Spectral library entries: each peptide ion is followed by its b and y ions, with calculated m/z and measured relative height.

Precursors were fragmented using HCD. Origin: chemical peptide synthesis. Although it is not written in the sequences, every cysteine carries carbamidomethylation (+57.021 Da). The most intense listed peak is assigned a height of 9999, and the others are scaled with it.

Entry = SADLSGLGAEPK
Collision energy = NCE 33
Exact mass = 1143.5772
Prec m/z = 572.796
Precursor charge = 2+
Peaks
- 147.11 = 1468 y1
- 159.08 = 4433 b2
- 244.17 = 5971 y2
- 274.10 = 9999 b3
- 373.21 = 588 y3
- 387.19 = 803 b4
- 444.25 = 439 y4
- 501.27 = 2925 y5
- 531.24 = 170 b6
- 614.35 = 931 y6
- 644.33 = 319 b7
- 671.37 = 4426 y7
- 758.40 = 8022 y8
- 871.49 = 1753 y9
- 986.52 = 2859 y10

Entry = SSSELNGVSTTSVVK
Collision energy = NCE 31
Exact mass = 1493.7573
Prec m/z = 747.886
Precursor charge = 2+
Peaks
- 147.11 = 1422 y1
- 175.07 = 1422 b2
- 246.18 = 2583 y2
- 262.10 = 568 b3
- 345.25 = 673 y3
- 391.15 = 2737 b4
- 432.28 = 1401 y4
- 504.23 = 925 b5
- 533.33 = 1572 y5
- 552.82 = 130 y11²⁺
- 618.27 = 158 b6
- 634.38 = 1788 y6
- 675.29 = 363 b7
- 721.41 = 9389 y7
- 774.36 = 302 b8
- 820.48 = 2064 y8
- 877.50 = 7856 y9
- 991.54 = 9999 y10
- 1104.63 = 5024 y11
- 1233.67 = 937 y12
- 1320.70 = 672 y13

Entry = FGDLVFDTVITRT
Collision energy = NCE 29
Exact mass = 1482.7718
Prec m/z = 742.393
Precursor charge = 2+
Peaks
- 205.10 = 392 b2
- 276.17 = 335 y2
- 320.12 = 5580 b3
- 377.21 = 877 y3
- 433.21 = 2251 b4
- 490.30 = 1163 y4
- 532.28 = 1462 b5
- 589.37 = 683 y5
- 679.34 = 200 b6
- 682.86 = 92 b12²⁺
- 690.41 = 2041 y6
- 794.37 = 91 b7
- 805.44 = 2551 y7
- 895.42 = 79 b8
- 952.51 = 9999 y8
- 994.49 = 54 b9
- 1051.58 = 3388 y9
- 1107.57 = 33 b10
- 1164.66 = 470 y10
- 1279.69 = 236 y11
- 1336.71 = 249 y12

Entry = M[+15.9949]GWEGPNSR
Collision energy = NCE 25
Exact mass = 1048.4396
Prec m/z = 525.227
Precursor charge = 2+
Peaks
- 175.12 = 246 y1
- 205.06 = 1774 b2
- 237.13 = 61 y4²⁺
- 262.15 = 406 y2
- 265.64 = 164 y5²⁺
- 376.19 = 195 y3
- 391.14 = 5776 b3
- 423.20 = 815 y7²⁺
- 473.25 = 2362 y4
- 520.19 = 2484 b4
- 530.27 = 9999 y5
- 577.21 = 429 b5
- 659.31 = 9438 y6
- 788.30 = 64 b7
- 845.39 = 2553 y7
- 875.34 = 76 b8
- 902.41 = 1911 y8

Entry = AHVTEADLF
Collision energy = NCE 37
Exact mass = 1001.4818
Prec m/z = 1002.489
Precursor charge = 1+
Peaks
- 209.10 = 9999 b2
- 308.17 = 3603 b3
- 409.22 = 628 b4
- 538.26 = 257 b5
- 609.30 = 224 b6
- 724.33 = 407 b7

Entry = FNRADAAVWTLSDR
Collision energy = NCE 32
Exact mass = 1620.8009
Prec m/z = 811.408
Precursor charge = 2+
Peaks
- 175.12 = 9999 y1
- 262.12 = 1249 b2
- 290.15 = 712 y2
- 377.18 = 848 y3
- 418.22 = 1946 b3
- 489.26 = 584 b4
- 490.26 = 873 y4
- 516.26 = 304 b9²⁺
- 567.28 = 272 y10²⁺
- 591.31 = 1240 y5
- 604.28 = 7655 b5
- 675.32 = 359 b6
- 680.85 = 1017 y12²⁺
- 737.87 = 639 y13²⁺
- 746.36 = 1247 b7
- 777.39 = 3091 y6
- 845.43 = 2946 b8
- 876.46 = 1771 y7
- 947.49 = 1786 y8
- 1018.53 = 7143 y9
- 1031.51 = 1130 b9
- 1132.55 = 973 b10
- 1133.56 = 2700 y10
- 1204.60 = 3518 y11
- 1245.64 = 832 b11
- 1447.70 = 5102 b13

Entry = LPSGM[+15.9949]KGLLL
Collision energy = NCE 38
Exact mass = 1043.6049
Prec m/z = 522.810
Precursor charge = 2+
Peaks
- 132.10 = 9999 y1
- 211.14 = 3039 b2
- 245.19 = 4995 y2
- 298.18 = 1224 b3
- 345.71 = 1061 y6²⁺
- 400.72 = 2763 b8²⁺
- 466.27 = 5258 y9²⁺
- 543.39 = 2539 y5
- 687.35 = 4807 b7
- 747.44 = 1535 y7
- 800.43 = 4340 b8
- 834.48 = 5170 y8
- 913.52 = 887 b9
- 931.53 = 1731 y9

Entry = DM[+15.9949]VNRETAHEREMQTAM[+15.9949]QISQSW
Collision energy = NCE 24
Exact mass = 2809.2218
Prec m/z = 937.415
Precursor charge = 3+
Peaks
- 205.10 = 1398 y1
- 292.13 = 6230 y2
- 420.19 = 785 y3
- 507.22 = 2154 y4
- 535.74 = 660 b9²⁺
- 808.35 = 993 b13²⁺
- 872.38 = 2961 b14²⁺
- 922.90 = 1802 b15²⁺
- 958.42 = 2263 b16²⁺
- 1031.94 = 2553 b17²⁺
- 1095.97 = 4748 b18²⁺
- 1152.51 = 9999 b19²⁺
- 1196.03 = 2793 b20²⁺
- 1260.06 = 2439 b21²⁺

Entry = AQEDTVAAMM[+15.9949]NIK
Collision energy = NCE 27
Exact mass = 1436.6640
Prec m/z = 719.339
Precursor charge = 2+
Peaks
- 147.11 = 746 y1
- 200.10 = 5429 b2
- 260.20 = 86 y2
- 329.15 = 1671 b3
- 374.24 = 542 y3
- 444.17 = 973 b4
- 521.28 = 1315 y4
- 545.22 = 1412 b5
- 644.29 = 1205 b6
- 652.32 = 2973 y5
- 683.82 = 146 y12²⁺
- 715.33 = 648 b7
- 723.35 = 4616 y6
- 786.36 = 354 b8
- 794.39 = 9999 y7
- 893.46 = 3283 y8
- 994.51 = 2370 y9
- 1109.53 = 2605 y10
- 1238.58 = 4914 y11
- 1291.57 = 260 b12

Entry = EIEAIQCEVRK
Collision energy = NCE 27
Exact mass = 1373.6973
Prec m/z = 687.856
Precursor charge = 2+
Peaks
- 147.11 = 600 y1
- 243.13 = 2693 b2
- 303.21 = 1584 y2
- 372.18 = 1809 b3
- 402.28 = 768 y3
- 443.21 = 4118 b4
- 466.75 = 895 y7²⁺
- 502.27 = 2993 y8²⁺
- 531.32 = 630 y4
- 556.30 = 1317 b5
- 566.79 = 7079 y9²⁺
- 614.80 = 599 b10²⁺
- 623.33 = 1687 y10²⁺
- 684.36 = 234 b6
- 691.36 = 3869 y5
- 819.41 = 9999 y6
- 932.50 = 4550 y7
- 1003.54 = 4733 y8
- 1132.58 = 4907 y9
- 1228.60 = 679 b10

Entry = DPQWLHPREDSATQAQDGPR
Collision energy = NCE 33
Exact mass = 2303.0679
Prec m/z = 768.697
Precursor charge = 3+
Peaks
- 175.12 = 496 y1
- 213.09 = 1000 b2
- 272.17 = 385 y2
- 329.19 = 9999 y3
- 341.15 = 2854 b3
- 444.22 = 364 y4
- 527.22 = 1855 b4
- 572.28 = 595 y5
- 580.29 = 310 b9²⁺
- 637.80 = 225 b10²⁺
- 640.31 = 1227 b5
- 643.32 = 1362 y6
- 681.32 = 141 b11²⁺
- 715.83 = 767 y13²⁺
- 716.83 = 322 b12²⁺
- 764.36 = 9882 y14²⁺
- 771.37 = 988 y7
- 777.37 = 795 b6
- 832.89 = 8168 y15²⁺
- 872.42 = 886 y8
- 874.42 = 227 b7
- 889.43 = 7514 y16²⁺
- 930.93 = 463 b16²⁺
- 943.46 = 297 y9
- 982.47 = 7865 y17²⁺
- 988.45 = 301 b17²⁺
- 1030.49 = 1318 y10
- 1046.50 = 1783 y18²⁺
- 1145.52 = 242 y11
- 1274.56 = 315 y12

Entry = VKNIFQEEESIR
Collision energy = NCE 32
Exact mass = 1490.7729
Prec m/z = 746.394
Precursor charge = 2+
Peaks
- 175.12 = 1125 y1
- 228.17 = 3139 b2
- 288.20 = 248 y2
- 342.21 = 2761 b3
- 375.24 = 1039 y3
- 455.30 = 782 b4
- 504.28 = 931 y4
- 519.25 = 115 y8²⁺
- 575.79 = 36 y9²⁺
- 602.37 = 378 b5
- 633.32 = 1474 y5
- 659.34 = 44 b11²⁺
- 696.86 = 2981 y11²⁺
- 730.42 = 160 b6
- 762.36 = 2220 y6
- 859.47 = 94 b7
- 890.42 = 3559 y7
- 988.51 = 101 b8
- 1037.49 = 9999 y8
- 1117.55 = 42 b9
- 1150.57 = 3747 y9
- 1204.58 = 32 b10
- 1264.62 = 8647 y10
- 1392.71 = 81 y11

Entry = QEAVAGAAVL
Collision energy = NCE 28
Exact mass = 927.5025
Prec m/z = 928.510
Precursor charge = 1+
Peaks
- 231.17 = 319 y2
- 258.11 = 2157 b2
- 302.21 = 145 y3
- 329.15 = 5454 b3
- 428.21 = 4296 b4
- 430.27 = 135 y5
- 499.25 = 4348 b5
- 501.30 = 1062 y6
- 556.27 = 2086 b6
- 600.37 = 475 y7
- 627.31 = 5634 b7
- 671.41 = 189 y8
- 698.35 = 9999 b8
- 797.42 = 4030 b9